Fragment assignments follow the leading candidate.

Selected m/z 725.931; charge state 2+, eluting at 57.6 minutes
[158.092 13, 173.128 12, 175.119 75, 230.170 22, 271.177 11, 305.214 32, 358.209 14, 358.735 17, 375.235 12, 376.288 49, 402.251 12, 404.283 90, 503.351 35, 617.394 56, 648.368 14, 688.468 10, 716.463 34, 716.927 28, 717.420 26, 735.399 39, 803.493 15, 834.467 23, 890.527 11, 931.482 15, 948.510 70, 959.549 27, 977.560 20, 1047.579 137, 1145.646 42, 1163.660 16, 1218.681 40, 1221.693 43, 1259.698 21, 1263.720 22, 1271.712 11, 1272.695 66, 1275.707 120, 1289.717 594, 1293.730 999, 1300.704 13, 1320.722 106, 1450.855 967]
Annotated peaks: y1 175.119, y3 375.235, y6 648.368, y7 735.399, y8 834.467, y9 948.510, y10 1047.579, b1 404.283, b2 503.351, b3 617.394, b4 716.463, b5 803.493, b6 890.527, b7 977.560, b9 1163.660, y1-NH3 158.092, y2-NH3 271.177, y3-NH3 358.209, y9-NH3 931.482, b7-H2O 959.549, b9-H2O 1145.646, a1 376.288, a4 688.468, p-H2O^2 716.927, p-NH3^2 717.420, p 1450.855, intact tag 305.214
ID: (tmtpro)-VVNVSSSVSLR [confident]
Modified residues: a TMTpro tag on the N-terminus
Theoretical neutral mass: 1449.8476 Da
Explained intensity: 47%
Cleavages seen: 10 of 10
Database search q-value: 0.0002
Protein match: Carbonyl reductase [NADPH] 1 (Cbr1, P47727)
Protein positions: 135-145
Protein's organism: Rattus norvegicus
Order not shown by the fragments: none

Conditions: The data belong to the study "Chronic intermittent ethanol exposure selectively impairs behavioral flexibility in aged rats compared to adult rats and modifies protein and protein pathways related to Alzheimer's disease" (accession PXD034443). The sample was taken from Rattus norvegicus. Conditions of this sample: material: hippocampus; time: aged (70 weeks old at start); tmt mix: ethanol gavage and water gavage rats; fraction: 10. Peptides were generated by digestion with trypsin. The data come from Q Exactive HF.